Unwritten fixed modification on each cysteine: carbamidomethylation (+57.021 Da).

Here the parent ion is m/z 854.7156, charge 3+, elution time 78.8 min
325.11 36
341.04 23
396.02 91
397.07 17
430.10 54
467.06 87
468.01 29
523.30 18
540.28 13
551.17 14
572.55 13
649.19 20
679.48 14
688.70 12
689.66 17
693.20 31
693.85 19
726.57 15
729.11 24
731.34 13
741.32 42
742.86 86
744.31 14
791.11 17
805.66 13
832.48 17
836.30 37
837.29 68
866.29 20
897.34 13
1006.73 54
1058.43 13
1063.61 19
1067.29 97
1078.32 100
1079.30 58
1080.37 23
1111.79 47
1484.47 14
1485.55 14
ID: (pyro)-QTGAPLGMQHEHDVPDYASDPEGK, 90%
Chemical formula: C109H160N30O40S; Protein match: Deferrochelatase (efeB, Q8XAS4); Residues: 299-322; Species: Escherichia coli; Measured neutral mass: 2561.125 Da; Order not shown by the fragments: Q1-A4, P5-L6, G7-D13, Y17-D20, E22-K24
Annotation:
325.11 36 ?
341.04 23 b4
396.02 91 ?
397.07 17 ?
430.10 54 y4
467.06 87 ?
468.01 29 ?
523.30 18 ?
540.28 13 ?
551.17 14 b6
572.55 13 ?
649.19 20 ?
679.48 14 ?
688.70 12 ?
689.66 17 ?
693.20 31 b13(2+)
693.85 19 ?
726.57 15 ?
729.11 24 ?
731.34 13 ?
741.32 42 y20(3+)
742.86 86 b14(2+)
744.31 14 b21(3+)
791.11 17 b15(2+)
805.66 13 ?
832.48 17 ?
836.30 37 ?
837.29 68 ?
866.29 20 y8
897.34 13 ?
1006.73 54 y18(2+)
1058.43 13 b20-17(2+) or b20-18(2+)
1063.61 19 ?
1067.29 97 b20(2+)
1078.32 100 y10
1079.30 58 y10 M+1
1080.37 23 ?
1111.79 47 y20(2+)
1484.47 14 b14
1485.55 14 b14 M+1

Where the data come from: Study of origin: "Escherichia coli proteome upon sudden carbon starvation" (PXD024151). Organism(s): Escherichia coli. Conditions of this sample: material: cells. The proteins had been digested by trypsin. Run on LTQ Orbitrap Elite, fragmented with CID. Fragment masses are of low resolution, good to about 0.5 m/z.